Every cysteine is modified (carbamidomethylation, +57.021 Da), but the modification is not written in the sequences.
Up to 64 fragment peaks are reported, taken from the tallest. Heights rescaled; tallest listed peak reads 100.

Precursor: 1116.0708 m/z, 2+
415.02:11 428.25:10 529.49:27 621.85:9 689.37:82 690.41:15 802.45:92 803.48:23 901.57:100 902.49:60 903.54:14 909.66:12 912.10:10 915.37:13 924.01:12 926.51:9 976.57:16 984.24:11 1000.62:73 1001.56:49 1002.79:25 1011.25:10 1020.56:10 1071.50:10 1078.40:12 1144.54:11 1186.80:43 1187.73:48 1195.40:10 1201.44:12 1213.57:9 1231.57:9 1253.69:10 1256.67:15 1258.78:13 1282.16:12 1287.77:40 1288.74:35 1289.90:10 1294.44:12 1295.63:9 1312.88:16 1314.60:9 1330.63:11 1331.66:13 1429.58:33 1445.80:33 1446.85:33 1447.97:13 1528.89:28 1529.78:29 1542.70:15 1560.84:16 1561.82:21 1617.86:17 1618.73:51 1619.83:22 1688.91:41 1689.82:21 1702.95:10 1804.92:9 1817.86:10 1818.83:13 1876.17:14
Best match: AQDVEAGDGTTSVVVLCGALLR (secure)
Calculated monoisotopic mass: 2230.1263 Da | Error: +0.3 ppm
Identified fragments:
y5+ 529.49
y6+ 689.37
y6+ iso1 690.41
y7+ 802.45
y7+ iso1 803.48
y8+ 901.57
y8+ iso1 902.49
y18++ 909.66
b10-H2O+ 926.51
y9+ 1000.62
y9+ iso1 1001.56
y11+ 1186.80
b13-H2O+ 1213.57
b13+ 1231.57
y12+ 1287.77
y12+ iso1 1288.74
b14+ 1330.63
b15+ 1429.58
y14+ 1445.80
y14+ iso1 1446.85
b16+ 1542.70
y15+ 1560.84
y16+ 1617.86
y17+ 1688.91
y17+ iso1 1689.82
y18+ 1817.86
y18+ iso1 1818.83

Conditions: The sample material stems from Trypanosoma cruzi Dm28c. Experimental condition: strain: Dm28c; genotype: wild type. The peptides result from digestion with trypsin. Spectrometer: LTQ Orbitrap XL ETD. Fragment m/z values are accurate only to about 0.5.